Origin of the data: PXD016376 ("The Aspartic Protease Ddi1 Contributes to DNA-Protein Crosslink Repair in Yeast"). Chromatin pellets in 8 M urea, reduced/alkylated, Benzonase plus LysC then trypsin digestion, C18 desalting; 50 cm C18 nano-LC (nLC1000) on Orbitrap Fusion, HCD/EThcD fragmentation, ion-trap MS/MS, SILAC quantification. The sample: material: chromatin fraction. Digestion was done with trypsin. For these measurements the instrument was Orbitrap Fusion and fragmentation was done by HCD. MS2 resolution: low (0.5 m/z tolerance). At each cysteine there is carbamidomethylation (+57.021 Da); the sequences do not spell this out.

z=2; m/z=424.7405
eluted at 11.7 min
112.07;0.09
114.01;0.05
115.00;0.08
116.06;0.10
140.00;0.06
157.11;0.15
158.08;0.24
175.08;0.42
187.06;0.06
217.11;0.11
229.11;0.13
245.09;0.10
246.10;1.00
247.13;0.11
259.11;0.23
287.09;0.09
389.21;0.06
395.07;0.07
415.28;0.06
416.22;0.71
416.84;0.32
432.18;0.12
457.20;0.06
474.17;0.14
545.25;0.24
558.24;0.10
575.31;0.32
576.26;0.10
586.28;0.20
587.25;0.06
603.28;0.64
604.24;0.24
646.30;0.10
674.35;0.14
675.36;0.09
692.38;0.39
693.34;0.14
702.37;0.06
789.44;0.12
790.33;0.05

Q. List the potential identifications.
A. RFIGEAR
Reliability: 99%

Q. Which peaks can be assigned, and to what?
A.
157.11,y1-H2O
158.08,y1-NH3
175.08,y1
217.11,y4++
229.11,y2-NH3
246.10,y2
287.09,b2-NH3
389.21,a3
415.28,y4-NH3
432.18,y4
457.20,b4-NH3
474.17,b4
545.25,y5
586.28,b5-NH3
587.25,b5-NH3 M+1
603.28,b5
604.24,b5 M+1
646.30,a6
674.35,b6
692.38,y6
693.34,y6 M+1

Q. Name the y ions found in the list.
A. y1, y2, y4, y5 and y6.

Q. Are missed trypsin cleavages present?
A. The chain stayed uncut after R1, which makes 1.

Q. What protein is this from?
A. DNA damage-inducible protein 1 (DDI1, P40087), residues 245 to 251.

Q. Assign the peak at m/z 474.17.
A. That peak, m/z 474.17, is b4: the first 4 residues (RFIG), charge 1+.